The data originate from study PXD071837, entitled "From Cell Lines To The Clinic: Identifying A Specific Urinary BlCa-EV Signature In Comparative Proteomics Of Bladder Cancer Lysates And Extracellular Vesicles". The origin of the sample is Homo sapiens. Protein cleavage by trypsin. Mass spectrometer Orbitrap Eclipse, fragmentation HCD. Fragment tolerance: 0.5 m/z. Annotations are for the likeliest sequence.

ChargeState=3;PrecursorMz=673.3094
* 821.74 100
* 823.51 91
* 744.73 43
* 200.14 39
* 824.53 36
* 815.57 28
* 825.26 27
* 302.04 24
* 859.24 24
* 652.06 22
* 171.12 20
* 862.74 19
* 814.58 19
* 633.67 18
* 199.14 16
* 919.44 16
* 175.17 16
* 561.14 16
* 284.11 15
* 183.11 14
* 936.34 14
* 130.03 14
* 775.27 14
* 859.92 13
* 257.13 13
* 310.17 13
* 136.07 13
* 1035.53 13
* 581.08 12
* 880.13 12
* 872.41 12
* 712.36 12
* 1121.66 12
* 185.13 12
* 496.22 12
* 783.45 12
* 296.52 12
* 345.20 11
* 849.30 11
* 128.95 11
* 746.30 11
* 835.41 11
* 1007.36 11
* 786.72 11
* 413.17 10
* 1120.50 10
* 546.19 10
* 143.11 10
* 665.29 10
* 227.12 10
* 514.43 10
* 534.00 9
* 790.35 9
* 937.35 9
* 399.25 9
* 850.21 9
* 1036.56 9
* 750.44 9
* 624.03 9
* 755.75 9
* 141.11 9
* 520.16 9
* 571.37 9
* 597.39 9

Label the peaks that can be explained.
y1-NH3+ at 130.03; immonium Y at 136.07; a2+ at 143.11; b2+ at 171.12; y3++ at 200.14; y2+ at 284.11; b3+ at 302.04; y3+ at 399.25; y6+ at 712.36; y14++ at 775.27; y15++ at 823.51; y7+ at 872.41; b18++ at 936.34; y8+ at 1035.53; y8+ iso1 at 1036.56

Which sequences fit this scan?
* VAMAPDGNGGLYC[+57.0215]ALEDHK (0.99)

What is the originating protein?
UDP-N-acetylhexosamine pyrophosphorylase-like protein 1 (UAP1L1, Q3KQV9), residues 219 to 237.